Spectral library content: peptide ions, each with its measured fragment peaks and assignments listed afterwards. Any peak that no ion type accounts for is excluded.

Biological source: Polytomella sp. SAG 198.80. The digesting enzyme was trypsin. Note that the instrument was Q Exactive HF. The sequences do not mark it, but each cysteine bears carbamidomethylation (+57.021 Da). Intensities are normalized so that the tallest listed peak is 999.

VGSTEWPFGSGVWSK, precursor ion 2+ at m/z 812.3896
159.091	17	immonium W
231.096	11	internal TE
234.144	15	y2+
316.128	12	internal EW
327.163	15	b4-H2O+
375.150	16	internal GSTE
389.180	10	internal PFGS
420.223	83	y3+
430.203	13	internal SGVW
446.201	22	internal PFGSG
456.207	22	b5-H2O+
474.218	16	b5+
482.742	14	y9++
519.292	12	y4+
545.269	85	internal PFGSGV
576.310	34	y5+
642.281	11	b6-H2O+
660.294	17	b6+
663.338	52	y6+
720.361	140	y7+
757.346	11	b7+
867.430	106	y8+
946.463	63	y9-H2O+
964.482	999	y9+
1132.543	71	y10-H2O+
1150.557	299	y10+
Certainty: 99%